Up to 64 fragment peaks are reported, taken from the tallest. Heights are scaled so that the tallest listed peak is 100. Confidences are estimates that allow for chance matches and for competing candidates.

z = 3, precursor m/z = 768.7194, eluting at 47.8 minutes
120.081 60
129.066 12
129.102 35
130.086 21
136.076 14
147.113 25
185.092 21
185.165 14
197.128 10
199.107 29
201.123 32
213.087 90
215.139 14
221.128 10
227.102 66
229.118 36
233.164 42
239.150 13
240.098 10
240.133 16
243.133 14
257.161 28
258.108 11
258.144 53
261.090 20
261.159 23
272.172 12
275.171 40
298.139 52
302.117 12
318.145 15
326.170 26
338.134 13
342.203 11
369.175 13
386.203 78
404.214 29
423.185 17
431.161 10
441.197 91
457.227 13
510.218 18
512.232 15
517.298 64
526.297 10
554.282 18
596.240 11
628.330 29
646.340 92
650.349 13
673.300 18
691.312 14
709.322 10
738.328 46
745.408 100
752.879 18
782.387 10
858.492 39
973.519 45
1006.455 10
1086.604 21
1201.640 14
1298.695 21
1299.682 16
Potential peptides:
- IFSTMEPEAPDLDLVEIEQK 90%
Theoretical neutral mass: 2303.1243 Da
Share of listed intensity explained: 80%
Cleavages seen: 13 of 19
Identified fragments: 120.081 -> immonium F | 129.102 -> y1-H2O | 130.086 -> y1-NH3 | 147.113 -> y1 | 185.092 -> int PD-CO | 199.107 -> int EP-CO | 201.123 -> int DL-CO | 213.087 -> int PD | 215.139 -> int EI-CO | 227.102 -> int EP | 229.118 -> int DL | 233.164 -> a2 | 240.098 -> int EQ-H2O | 243.133 -> int EI | 257.161 -> y2-H2O | 258.108 -> int EQ | 258.144 -> y2-NH3 | 261.090 -> int ME | 261.159 -> b2 | 275.171 -> y2 | 298.139 -> int PEA | 326.170 -> int PDL | 342.203 -> int LDL | 386.203 -> y3-H2O | 404.214 -> y3 | 441.197 -> int PDLD | 457.227 -> int DLDL | 510.218 -> int PEAPD | 517.298 -> y4 | 554.282 -> int PDLDL | 628.330 -> y5-H2O | 646.340 -> y5 | 691.312 -> b6-H2O | 709.322 -> b6 | 745.408 -> y6 | 858.492 -> y7 | 973.519 -> y8 | 1006.455 -> b9 | 1086.604 -> y9 | 1201.640 -> y10

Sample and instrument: The biological source of the sample is Homo sapiens. Fragmentation was done with HCD.